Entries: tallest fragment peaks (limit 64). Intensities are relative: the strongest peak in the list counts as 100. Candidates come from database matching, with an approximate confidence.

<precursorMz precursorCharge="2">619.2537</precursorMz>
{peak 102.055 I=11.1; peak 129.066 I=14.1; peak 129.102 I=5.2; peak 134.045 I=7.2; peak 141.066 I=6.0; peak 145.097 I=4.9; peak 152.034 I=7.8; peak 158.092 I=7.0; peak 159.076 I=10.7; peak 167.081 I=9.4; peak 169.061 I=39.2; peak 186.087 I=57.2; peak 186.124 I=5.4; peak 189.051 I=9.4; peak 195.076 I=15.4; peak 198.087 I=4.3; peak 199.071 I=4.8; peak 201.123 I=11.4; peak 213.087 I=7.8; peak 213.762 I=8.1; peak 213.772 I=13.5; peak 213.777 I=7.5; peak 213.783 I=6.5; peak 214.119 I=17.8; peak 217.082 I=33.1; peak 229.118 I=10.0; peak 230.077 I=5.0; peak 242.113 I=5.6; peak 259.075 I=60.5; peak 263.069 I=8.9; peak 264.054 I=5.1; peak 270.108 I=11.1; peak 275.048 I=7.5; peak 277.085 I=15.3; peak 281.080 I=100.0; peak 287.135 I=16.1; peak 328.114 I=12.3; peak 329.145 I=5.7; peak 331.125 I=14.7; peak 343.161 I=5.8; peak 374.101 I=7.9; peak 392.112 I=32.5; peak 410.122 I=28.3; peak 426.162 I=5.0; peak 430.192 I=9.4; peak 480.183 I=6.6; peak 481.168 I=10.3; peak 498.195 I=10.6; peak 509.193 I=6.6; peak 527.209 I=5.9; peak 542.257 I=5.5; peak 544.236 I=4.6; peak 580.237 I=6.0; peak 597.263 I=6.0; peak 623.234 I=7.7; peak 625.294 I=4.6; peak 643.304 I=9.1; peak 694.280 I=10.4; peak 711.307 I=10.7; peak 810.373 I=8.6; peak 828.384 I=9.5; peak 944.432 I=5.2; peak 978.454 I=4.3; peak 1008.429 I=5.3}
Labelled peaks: {"y1": 134.045, "y2": 281.080, "y3": 410.122, "y4": 509.193, "y5": 623.234, "b2": 186.087, "b3": 287.135, "b9": 828.384, "y2-CH4SO": 217.082, "y2-H2O": 263.069, "y3-H2O": 392.112, "b2-NH3": 169.061, "b3-NH3": 270.108, "b6-H2O": 498.195, "b7-H2O": 597.263, "b8-H2O": 711.307, "b9-H2O": 810.373, "a2": 158.092, "internal TG-H2O": 141.066, "internal TG": 159.076, "internal VN-CO": 186.124, "internal VE-CO": 201.123, "internal VN": 214.119, "internal VE": 229.118, "internal GGD": 230.077, "internal EM(ox)-H2O": 259.075, "internal EM(ox)": 277.085, "internal DVN": 329.145, "internal TGGD": 331.125, "internal NVE": 343.161, "immonium E": 102.055}
Leading candidate: GQTGGDVNVEM(ox)D
Certainty: high
Elemental formula: C47H76N14O23S
Theoretical neutral mass: 1236.4928 Da
Precursor error: +0.0 ppm
Explained intensity: 70%
Neutral mass: 1236.493 Da

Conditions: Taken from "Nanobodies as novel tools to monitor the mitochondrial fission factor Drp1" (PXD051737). Sample from Homo sapiens. Proteins were digested with trypsin. The spectra were recorded on Q Exactive HF. Processing: isotope clusters collapsed and converted to charge 1; other peaks left as measured.